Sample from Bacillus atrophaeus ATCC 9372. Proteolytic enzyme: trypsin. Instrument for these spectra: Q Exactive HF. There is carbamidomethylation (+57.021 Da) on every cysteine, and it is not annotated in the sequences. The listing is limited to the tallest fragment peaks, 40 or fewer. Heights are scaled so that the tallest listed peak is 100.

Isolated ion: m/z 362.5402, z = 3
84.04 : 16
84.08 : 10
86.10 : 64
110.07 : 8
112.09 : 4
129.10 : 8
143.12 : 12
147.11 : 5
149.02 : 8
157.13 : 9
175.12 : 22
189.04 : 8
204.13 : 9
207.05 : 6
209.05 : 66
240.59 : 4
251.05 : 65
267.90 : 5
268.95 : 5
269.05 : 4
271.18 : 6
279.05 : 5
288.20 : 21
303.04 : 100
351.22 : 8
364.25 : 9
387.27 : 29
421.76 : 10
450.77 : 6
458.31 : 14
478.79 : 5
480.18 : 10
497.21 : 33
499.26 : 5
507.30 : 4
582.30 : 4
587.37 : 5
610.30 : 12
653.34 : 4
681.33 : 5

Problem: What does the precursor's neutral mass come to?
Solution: 1084.599 Da, where the mass equals 3 times (m/z − 1.00728).

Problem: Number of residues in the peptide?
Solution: It contains 9 residues.

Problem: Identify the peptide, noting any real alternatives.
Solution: {"ENDRLAVLR": "near certain"}

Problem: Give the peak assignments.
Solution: 84.04 imm(E-H2O) | 86.10 imm(L/I) | 112.09 imm(R-NH3) | 175.12 y(1)+ | 271.18 y(2)-NH3+ | 288.20 y(2)+ | 364.25 y(6)++ | 387.27 y(3)+ | 421.76 y(7)++ | 458.31 y(4)+ | 478.79 y(8)++ | 497.21 b(4)-H2O+ | 499.26 internal NDRL | 610.30 b(5)-H2O+ | 681.33 b(6)-H2O+

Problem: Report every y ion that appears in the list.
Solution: y1, y2, y3, y4, y6, y7 and y8.

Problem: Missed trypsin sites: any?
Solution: Missed cleavages: 1; C-terminal to R4.

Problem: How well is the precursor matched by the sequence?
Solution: Against the calculated m/z of 362.5402, the error is -0.1 ppm.

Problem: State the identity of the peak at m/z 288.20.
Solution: The peak at m/z 288.20 is the ion y(2)+, which here means the last 2 residues (LR), charge 1+.